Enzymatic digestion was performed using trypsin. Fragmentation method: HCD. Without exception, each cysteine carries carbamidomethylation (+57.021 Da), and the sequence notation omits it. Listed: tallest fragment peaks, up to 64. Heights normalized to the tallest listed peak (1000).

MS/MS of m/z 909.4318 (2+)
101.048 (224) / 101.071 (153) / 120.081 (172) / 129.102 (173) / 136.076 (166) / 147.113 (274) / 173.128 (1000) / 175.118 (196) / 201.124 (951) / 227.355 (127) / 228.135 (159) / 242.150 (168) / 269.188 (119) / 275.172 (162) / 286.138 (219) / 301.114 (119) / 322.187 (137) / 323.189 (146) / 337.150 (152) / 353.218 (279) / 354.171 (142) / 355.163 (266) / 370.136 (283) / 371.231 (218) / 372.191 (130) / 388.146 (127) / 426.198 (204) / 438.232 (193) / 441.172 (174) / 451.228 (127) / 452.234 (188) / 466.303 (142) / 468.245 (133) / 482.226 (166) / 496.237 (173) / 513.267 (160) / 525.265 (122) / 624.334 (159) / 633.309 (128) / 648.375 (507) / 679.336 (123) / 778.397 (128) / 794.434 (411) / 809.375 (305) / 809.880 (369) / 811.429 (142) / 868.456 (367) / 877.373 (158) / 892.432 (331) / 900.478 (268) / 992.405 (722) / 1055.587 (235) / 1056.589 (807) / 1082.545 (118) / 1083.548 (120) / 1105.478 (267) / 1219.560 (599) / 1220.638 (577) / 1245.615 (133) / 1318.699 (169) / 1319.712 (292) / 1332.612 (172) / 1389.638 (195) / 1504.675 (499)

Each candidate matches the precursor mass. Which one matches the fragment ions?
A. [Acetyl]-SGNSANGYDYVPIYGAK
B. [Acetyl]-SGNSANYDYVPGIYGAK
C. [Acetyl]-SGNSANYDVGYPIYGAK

C, which is [Acetyl]-SGNSANYDVGYPIYGAK. Matched b and y ion counts: 8 for A, 7 for B and 10 for C.

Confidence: strong, 90%
Annotation: y1 at 147.113, y3 at 275.172, y4 at 438.232, y6 at 648.375, y7 at 811.429, y8 at 868.456, y10 at 1082.545, y11 at 1245.615, b3 at 301.114, b4 at 388.146, y1-H2O at 129.102, y2-NH3 at 201.124, b4-H2O at 370.136, b5-H2O at 441.172, Y immonium at 136.076, y10 M+1 at 1083.548